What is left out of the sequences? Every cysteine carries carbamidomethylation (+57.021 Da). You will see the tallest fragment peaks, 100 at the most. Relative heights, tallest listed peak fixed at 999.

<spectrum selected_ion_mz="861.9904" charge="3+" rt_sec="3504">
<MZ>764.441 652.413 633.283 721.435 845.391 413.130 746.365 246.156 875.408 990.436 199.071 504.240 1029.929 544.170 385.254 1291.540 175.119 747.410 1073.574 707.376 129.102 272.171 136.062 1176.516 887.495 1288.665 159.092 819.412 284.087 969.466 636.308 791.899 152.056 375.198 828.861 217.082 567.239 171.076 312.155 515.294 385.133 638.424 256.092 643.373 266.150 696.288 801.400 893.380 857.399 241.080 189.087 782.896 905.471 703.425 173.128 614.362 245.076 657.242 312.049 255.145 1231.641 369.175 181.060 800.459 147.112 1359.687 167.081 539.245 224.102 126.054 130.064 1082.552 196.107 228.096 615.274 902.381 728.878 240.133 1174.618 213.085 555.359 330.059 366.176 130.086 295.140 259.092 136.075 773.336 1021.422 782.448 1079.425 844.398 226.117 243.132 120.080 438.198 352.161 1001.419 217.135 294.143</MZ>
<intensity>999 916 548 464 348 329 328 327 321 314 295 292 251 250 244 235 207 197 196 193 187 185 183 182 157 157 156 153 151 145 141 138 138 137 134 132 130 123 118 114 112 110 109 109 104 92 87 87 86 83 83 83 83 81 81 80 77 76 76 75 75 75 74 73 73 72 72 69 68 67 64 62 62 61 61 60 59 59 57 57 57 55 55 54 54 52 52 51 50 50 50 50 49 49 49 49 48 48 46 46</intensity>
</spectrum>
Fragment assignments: 159.092 [immonium W] | 175.119 [y1+] | 189.087 [a2+] | 199.071 [b2-H2O+] | 217.082 [b2+] | 246.156 [y2+] | 312.155 [b3-H2O+] | 369.175 [b4-H2O+] | 375.198 [y3+] | 504.240 [y4+] | 615.274 [y5-H2O+] | 633.283 [y5+] | 746.365 [y6+] | 773.336 [y13-H3PO4++] | 857.399 [y7-H2O+] | 875.408 [y7+] | 902.381 [y15-H3PO4++] | 990.436 [y8+] | 1176.516 [y9+] | 1291.540 [y10+]
Leading candidate: ESLGS(ph)EEES(ph)GKDWDELEEEAR, probability 0.85; else ES(ph)LGSEEES(ph)GKDWDELEEEAR, probability 0.10
The peaks do not settle the modification site.
Modified residues: phosphorylation on S5 and phosphorylation on S9 | Elemental formula: C99H152N26O51P2 | Intensity explained: 28% | Bonds covered: 11 of 20 | Stretches of unproven order: E1-S2, L3-K11

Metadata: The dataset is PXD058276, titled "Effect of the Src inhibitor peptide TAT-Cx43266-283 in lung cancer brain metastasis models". The sample was taken from Mus musculus. Experimental condition: extract: phosphopeptides (titanium dioxide enrichment). Digestion enzyme: trypsin. Spectrometer: Q Exactive.